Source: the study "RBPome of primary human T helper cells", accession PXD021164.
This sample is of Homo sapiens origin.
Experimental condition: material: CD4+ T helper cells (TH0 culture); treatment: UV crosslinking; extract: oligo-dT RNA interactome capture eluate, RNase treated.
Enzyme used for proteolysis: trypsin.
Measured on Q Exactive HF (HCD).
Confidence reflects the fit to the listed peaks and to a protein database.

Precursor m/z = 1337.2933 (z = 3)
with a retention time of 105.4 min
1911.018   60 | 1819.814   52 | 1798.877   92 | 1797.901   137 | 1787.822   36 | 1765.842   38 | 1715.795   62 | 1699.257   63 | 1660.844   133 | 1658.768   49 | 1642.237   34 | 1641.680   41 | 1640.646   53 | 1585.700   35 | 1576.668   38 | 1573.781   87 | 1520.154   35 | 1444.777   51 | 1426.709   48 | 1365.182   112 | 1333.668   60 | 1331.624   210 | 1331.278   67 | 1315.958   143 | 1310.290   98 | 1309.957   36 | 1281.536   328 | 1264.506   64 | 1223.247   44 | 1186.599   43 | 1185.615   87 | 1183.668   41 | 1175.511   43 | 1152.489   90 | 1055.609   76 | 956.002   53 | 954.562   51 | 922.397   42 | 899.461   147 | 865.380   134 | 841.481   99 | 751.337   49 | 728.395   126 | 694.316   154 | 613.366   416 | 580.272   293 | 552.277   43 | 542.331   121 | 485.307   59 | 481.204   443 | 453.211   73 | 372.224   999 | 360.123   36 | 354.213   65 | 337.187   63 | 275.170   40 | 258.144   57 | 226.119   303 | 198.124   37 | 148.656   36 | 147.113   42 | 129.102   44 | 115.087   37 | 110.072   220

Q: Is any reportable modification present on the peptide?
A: Yes; acetylation on the N-terminus and oxidation on M14.

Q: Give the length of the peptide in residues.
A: The peptide is 37 residues long.

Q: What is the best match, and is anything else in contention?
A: [+42.0106]-ATEHVNGNGTEEPM[+15.9949]DTTSAVIHSENFQTLLDAGLPQK
Posterior probability: 99%

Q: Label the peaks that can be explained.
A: y1 (147.113) | y2 (275.170) | y3 (372.224) | y4 (485.307) | y5 (542.331) | y6 (613.366) | y7 (728.395) | y8 (841.481) | y9 (954.562) | y10 (1055.609) | y11 (1183.668) | y13 (1444.777) | y15 (1660.844) | y16 (1797.901) | y16(2+) (899.461) | y17(2+) (956.002) | y22(2+) (1185.615) | y25(2+) (1365.182) | y31(2+) (1658.768) | y32(2+) (1715.795) | b4 (481.204) | b5 (580.272) | b6 (694.316) | b7 (751.337) | b8 (865.380) | b9 (922.397) | b11 (1152.489) | b12 (1281.536) | b15 (1640.646) | b22(2+) (1175.511) | b31(2+) (1699.257) | b34(2+) (1819.814) | y1-H2O (129.102) | y2-NH3 (258.144) | y3-H2O (354.213) | b12-NH3 (1264.506) | b28-NH3(2+) (1520.154) | a4 (453.211) | a5 (552.277) | parent-CH4SO(3+) (1315.958) | parent-H2O(3+) (1331.278) | parent-NH3(3+) (1331.624) | int PQ-CO (198.124) | int PQ (226.119) | int PM[+15.9949]D (360.123) | immonium H (110.072)